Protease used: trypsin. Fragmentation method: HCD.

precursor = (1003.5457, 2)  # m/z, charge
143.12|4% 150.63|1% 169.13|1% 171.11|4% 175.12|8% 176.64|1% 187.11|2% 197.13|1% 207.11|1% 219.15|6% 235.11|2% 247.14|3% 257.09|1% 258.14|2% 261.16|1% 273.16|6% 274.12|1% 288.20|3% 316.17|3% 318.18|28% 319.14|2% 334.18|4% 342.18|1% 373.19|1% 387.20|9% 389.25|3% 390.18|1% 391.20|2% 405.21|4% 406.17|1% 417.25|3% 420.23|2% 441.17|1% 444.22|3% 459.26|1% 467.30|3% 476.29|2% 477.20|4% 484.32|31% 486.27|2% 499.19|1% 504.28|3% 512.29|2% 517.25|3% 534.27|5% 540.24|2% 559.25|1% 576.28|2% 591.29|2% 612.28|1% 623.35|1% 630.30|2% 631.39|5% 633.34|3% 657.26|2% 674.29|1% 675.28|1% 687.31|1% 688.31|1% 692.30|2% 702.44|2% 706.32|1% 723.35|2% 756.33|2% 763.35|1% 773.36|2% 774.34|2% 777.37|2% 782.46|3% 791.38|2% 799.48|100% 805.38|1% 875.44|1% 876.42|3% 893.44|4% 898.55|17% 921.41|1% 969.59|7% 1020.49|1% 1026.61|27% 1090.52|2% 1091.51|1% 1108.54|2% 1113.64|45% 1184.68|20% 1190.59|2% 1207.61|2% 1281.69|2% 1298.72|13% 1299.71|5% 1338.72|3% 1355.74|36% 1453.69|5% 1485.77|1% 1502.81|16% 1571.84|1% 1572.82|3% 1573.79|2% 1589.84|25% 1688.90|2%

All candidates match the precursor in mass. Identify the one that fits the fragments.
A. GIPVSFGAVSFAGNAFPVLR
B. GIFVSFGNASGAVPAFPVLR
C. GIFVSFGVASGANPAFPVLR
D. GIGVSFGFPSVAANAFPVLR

B
Number of matched b and y ions: 6 for A, 22 for B, 16 for C and 6 for D.

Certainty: 99%
Annotated peaks: a2 at 143.12 | internal VP-CO at 169.13 | b2 at 171.11 | y1 at 175.12 | internal VS at 187.11 | internal VP at 197.13 | internal SF-CO at 207.11 | internal FV-CO at 219.15 | internal SF at 235.11 | internal FV at 247.14 | internal IF at 261.16 | y2 at 288.20 | internal PAF at 316.17 | b3 at 318.18 | internal FGN at 319.14 | internal FVS at 334.18 | a4 at 389.25 | internal FGNA at 390.18 | internal VSFG at 391.20 | internal SFGN at 406.17 | b4 at 417.25 | y4-NH3 at 467.30 | a5 at 476.29 | y4 at 484.32 | b5-H2O at 486.27 | b5 at 504.28 | internal PAFPV at 512.29 | y5 at 631.39 | b6-H2O at 633.34 | y7-NH3 at 782.46 | y7 at 799.48 | b8-NH3 at 805.38 | b9-H2O at 875.44 | b9-NH3 at 876.42 | b9 at 893.44 | y8 at 898.55 | y9 at 969.59 | b11-NH3 at 1020.49 | y10 at 1026.61 | b12-H2O at 1090.52 | b12-NH3 at 1091.51 | b12 at 1108.54 | y11 at 1113.64 | y12 at 1184.68 | b13-NH3 at 1190.59 | b13 at 1207.61 | y13-NH3 at 1281.69 | y13 at 1298.72 | y14-NH3 at 1338.72 | y14 at 1355.74 | y15 at 1502.81 | y16-H2O at 1571.84 | y16-NH3 at 1572.82 | y16 at 1589.84 | y17 at 1688.90